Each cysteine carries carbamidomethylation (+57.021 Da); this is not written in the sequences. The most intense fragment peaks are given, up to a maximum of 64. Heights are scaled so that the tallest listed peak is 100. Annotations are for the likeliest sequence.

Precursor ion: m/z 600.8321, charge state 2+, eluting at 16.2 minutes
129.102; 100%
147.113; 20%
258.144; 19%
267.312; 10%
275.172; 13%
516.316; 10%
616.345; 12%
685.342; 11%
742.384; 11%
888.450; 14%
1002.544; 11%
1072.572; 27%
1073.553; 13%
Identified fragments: 129.102 y1-H2O, 147.113 y1, 258.144 y2-NH3, 275.172 y2, 516.316 y4, 685.342 b6, 742.384 y6-NH3, 888.450 y7, 1072.572 y9
Putative peptide: KAIEQDLQQK [confident, 99%]
Modified residues: none
Monoisotopic mass: 1199.6510 Da
Share of listed intensity explained: 83%
Backbone bonds with an ion: 5 of 9
Order not shown by the fragments: A2-I3, E4-D6, L7-Q8

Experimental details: Recorded for this sample: organism: Plasmodium falciparum. Proteolysis was carried out with trypsin. Fragmentation: HCD.